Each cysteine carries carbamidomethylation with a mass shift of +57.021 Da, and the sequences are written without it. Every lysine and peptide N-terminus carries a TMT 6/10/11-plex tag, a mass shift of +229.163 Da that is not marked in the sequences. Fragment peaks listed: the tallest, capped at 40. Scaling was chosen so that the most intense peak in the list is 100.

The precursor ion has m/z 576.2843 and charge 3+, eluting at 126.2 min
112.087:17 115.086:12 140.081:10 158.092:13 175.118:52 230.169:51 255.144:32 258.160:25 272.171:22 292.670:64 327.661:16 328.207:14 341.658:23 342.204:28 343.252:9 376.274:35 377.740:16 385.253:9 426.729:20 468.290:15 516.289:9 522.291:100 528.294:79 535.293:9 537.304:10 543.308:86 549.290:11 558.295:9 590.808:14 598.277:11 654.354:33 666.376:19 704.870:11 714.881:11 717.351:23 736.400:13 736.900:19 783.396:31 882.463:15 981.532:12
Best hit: ERS[Phospho]VVEGEM[Oxidation]LPR - 0.99
Calculated monoisotopic mass: 1725.8324 Da
Precursor mass error: -0.8 ppm
Share of listed intensity explained: 46%
Bond coverage: 6 of 11
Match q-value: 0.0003
Order taken from the database: E1-R2, V4-E8
Annotation: 292.670 (b3-H3PO4++), 175.118 (y1), 230.169 (cleaved tag), 654.354 (y6-CH4SO), 255.144 (y2-NH3), 783.396 (y7-CH4SO), 342.204 (b4-H3PO4++), 258.160 (b2++), 341.658 (b3++), 272.171 (y2), 112.087 (imm R-NH3), 882.463 (y8-CH4SO), 468.290 (y4-CH4SO), 158.092 (y1-NH3), 981.532 (y9-CH4SO), 549.290 (b8-H3PO4++), 598.277 (b8++), 385.253 (y3)

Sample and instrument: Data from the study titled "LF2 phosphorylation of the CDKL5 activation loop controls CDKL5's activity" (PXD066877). Taxon: Chlamydomonas reinhardtii. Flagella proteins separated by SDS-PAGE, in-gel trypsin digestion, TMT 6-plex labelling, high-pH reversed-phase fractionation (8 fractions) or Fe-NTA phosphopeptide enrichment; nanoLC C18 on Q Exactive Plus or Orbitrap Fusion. Experimental condition: method: TMT 6-plex, Q Exactive Plus. The enzyme used for digestion was trypsin. Frag. method: HCD.